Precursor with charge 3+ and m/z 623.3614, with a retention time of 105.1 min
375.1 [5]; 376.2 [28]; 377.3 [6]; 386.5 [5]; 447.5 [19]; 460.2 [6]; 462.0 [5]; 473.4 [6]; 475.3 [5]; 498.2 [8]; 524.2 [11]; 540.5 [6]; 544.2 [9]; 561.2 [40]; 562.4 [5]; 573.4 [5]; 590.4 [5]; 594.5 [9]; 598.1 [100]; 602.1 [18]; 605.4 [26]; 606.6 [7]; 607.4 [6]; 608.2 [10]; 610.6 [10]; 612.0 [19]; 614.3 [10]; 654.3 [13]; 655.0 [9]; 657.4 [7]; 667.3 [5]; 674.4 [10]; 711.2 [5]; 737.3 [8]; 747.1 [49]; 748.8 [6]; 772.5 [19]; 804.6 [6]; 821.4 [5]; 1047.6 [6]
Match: [TMT6plex]-TDGK[Acetyl]VFQFLNAK[TMT6plex] (confidence 98%)
Precursor error: +0.8 ppm | Backbone bonds with an ion: 7 of 11 | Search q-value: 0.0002 | Protein match: Large ribosomal subunit protein eL24 (RPL24, P83731) | Location: 24-35 | Precursor neutral mass: 1867.062 Da | Stretches of unproven order: T1-V5
Interpreted peaks:
375.1 [5] = ?; 376.2 [28] = y1; 377.3 [6] = y1 isotope; 386.5 [5] = ?; 447.5 [19] = y2; 460.2 [6] = b6++; 462.0 [5] = ?; 473.4 [6] = ?; 475.3 [5] = ?; 498.2 [8] = ?; 524.2 [11] = b7++; 540.5 [6] = ?; 544.2 [9] = y3-NH3; 561.2 [40] = y3; 562.4 [5] = y3 isotope; 573.4 [5] = ?; 590.4 [5] = ?; 594.5 [9] = ?; 598.1 [100] = b8++; 602.1 [18] = ?; 605.4 [26] = ?; 606.6 [7] = ?; 607.4 [6] = ?; 608.2 [10] = ?; 610.6 [10] = ?; 612.0 [19] = ?; 614.3 [10] = ?; 654.3 [13] = b9++; 655.0 [9] = ?; 657.4 [7] = y4-NH3; 667.3 [5] = ?; 674.4 [10] = y4; 711.2 [5] = ?; 737.3 [8] = ?; 747.1 [49] = b11++; 748.8 [6] = ?; 772.5 [19] = b5; 804.6 [6] = ?; 821.4 [5] = y5; 1047.6 [6] = b7

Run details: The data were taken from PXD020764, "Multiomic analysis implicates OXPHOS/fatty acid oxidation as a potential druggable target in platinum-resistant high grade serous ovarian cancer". Sample organism: Homo sapiens. Experimental condition: material: cells; health: high grade serous ovarian cancer; extract: acetyl-lysine peptide enrichment (acetylome); multiplexed conditions: cell line pairs (platinum-sensitive and resistant), carboplatin 8 h, 24 h or vehicle, plus bridge channel. Proteins were digested with trypsin. Fragmentation: CID; instrument: Orbitrap Fusion. The fragment scans are low resolution (about ±0.5 m/z).